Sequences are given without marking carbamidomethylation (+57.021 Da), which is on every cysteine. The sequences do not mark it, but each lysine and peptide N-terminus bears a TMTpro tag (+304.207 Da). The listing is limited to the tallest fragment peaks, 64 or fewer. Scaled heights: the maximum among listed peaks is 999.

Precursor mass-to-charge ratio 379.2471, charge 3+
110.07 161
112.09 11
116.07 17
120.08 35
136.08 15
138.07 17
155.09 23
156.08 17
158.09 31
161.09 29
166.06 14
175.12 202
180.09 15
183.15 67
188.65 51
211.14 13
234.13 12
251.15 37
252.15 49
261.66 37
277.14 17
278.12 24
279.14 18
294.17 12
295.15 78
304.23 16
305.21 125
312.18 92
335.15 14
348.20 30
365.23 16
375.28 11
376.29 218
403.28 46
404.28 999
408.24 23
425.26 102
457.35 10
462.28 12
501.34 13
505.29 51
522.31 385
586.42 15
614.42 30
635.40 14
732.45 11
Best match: VLPPLHR (prob. 0.45); VPLPLHR (prob. 0.25); VPPILHR (prob. 0.20)
Measured neutral mass: 1134.719 Da
Assignments (first sequence):
110.07 161 immonium H
112.09 11 immonium R-NH3
116.07 17 none
120.08 35 none
136.08 15 none
138.07 17 none
155.09 23 none
156.08 17 none
158.09 31 y1-NH3
161.09 29 none
166.06 14 none
175.12 202 y1
180.09 15 none
183.15 67 internal LP-CO
188.65 51 none
211.14 13 internal LP
234.13 12 none
251.15 37 internal LH
252.15 49 none
261.66 37 y4²⁺
277.14 17 none
278.12 24 none
279.14 18 none
294.17 12 y2-H2O
295.15 78 y2-NH3
304.23 16 none
305.21 125 whole tag
312.18 92 y2
335.15 14 none
348.20 30 internal PLH
365.23 16 none
375.28 11 none
376.29 218 a1
403.28 46 none
404.28 999 b1
408.24 23 y3-NH3
425.26 102 y3
457.35 10 none
462.28 12 none
501.34 13 none
505.29 51 y4-NH3
522.31 385 y4
586.42 15 a3
614.42 30 b3
635.40 14 none
732.45 11 y6

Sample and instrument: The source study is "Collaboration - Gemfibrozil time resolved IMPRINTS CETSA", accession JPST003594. The sample analysed here came from Homo sapiens. Conditions of this sample: strain: PC3; fraction: 17. Digestion was done with trypsin. Instrument: Q Exactive; fragmentation: HCD.